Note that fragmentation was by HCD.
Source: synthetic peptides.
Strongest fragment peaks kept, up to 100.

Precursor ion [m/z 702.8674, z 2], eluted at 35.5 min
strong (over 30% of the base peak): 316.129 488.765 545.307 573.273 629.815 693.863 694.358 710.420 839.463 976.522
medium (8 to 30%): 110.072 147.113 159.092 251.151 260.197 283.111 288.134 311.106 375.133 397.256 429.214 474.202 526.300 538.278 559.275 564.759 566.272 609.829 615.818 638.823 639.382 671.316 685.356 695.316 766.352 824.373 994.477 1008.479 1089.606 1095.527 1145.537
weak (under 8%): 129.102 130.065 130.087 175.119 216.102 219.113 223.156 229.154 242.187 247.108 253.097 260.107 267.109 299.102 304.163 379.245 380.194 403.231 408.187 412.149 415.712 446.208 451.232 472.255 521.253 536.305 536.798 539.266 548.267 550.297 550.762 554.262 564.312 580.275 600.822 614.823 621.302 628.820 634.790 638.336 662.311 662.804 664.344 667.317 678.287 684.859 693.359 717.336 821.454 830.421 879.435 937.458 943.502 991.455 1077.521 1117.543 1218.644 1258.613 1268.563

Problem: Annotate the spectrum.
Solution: prec-NH3++ 694.358, y9++ 545.307, b9++ 573.273, b2+ 316.129, y8++ 488.765, y7+ 839.463, y8+ 976.522, prec-H2O++ 693.863, y6+ 710.420, b10++ 629.815, y2+ 260.197, y9+ 1089.606, y3+ 397.256, y10++ 609.829, imm H 110.072, b8+ 1008.479, b5+ 695.316, b4+ 566.272, y1+ 147.113, int(LH) 251.151, y4+ 526.300, a2+ 288.134, b3+ 429.214, b9+ 1145.537, a4+ 538.278, imm W 159.092, y5+ 639.382, b6+ 766.352, y10-H2O++ 600.822, b7+ 879.435, int(ELH) 380.194, b10+ 1258.613, y9-H2O++ 536.305, y1-H2O+ 129.102, int(LH-CO) 223.156, b4-H2O+ 548.267, y7-H2O+ 821.454, int(HE) 267.109, y1-NH3+ 130.087, a5+ 667.317, y10+ 1218.644, a9+ 1117.543, y2-H2O+ 242.187, int(LHEA) 451.232, y9-NH3++ 536.798, y3-H2O+ 379.245

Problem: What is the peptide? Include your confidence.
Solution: {"WELHEALEHLK": "99%"}